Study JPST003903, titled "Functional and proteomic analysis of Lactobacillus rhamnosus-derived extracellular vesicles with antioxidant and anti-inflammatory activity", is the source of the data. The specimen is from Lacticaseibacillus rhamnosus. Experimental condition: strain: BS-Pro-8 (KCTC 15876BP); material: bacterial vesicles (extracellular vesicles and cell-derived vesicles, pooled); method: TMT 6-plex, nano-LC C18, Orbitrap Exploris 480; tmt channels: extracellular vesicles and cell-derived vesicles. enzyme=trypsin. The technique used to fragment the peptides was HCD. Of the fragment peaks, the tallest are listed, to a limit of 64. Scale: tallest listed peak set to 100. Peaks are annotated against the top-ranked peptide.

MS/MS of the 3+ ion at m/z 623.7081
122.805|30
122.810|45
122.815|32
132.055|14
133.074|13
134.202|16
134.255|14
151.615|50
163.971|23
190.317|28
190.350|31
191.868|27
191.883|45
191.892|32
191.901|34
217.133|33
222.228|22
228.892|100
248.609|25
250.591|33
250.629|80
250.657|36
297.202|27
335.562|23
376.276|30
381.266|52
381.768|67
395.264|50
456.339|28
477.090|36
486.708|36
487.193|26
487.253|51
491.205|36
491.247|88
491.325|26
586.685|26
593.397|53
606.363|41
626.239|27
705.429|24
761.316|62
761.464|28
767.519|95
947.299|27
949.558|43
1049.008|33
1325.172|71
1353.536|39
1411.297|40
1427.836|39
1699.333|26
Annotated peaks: b3²⁺ = 297.20, y1 = 376.28, b5²⁺ = 395.26, b2 = 456.34, b3 = 593.40, y3 = 606.36, y4 = 705.43, y6 = 949.56
Proposed peptides: {"[TMT6plex]-LLHPVMPFVTEK[TMT6plex]": 0.90}
Modifications: a TMT 6/10/11-plex tag on the N-terminus and a TMT 6/10/11-plex tag on K12
Theoretical neutral mass: 1868.1000 Da
Error: +1.3 ppm
Matched intensity: 15%
Bonds covered: 7 of 11
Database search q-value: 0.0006
Source protein: Valine--tRNA ligase (valS, A0AB74ICL7)
Taxon: Lacticaseibacillus rhamnosus
Neutral mass: 1868.102 Da
Order not shown by the fragments: L1-L2, P4-V5, P7-F8, T10-E11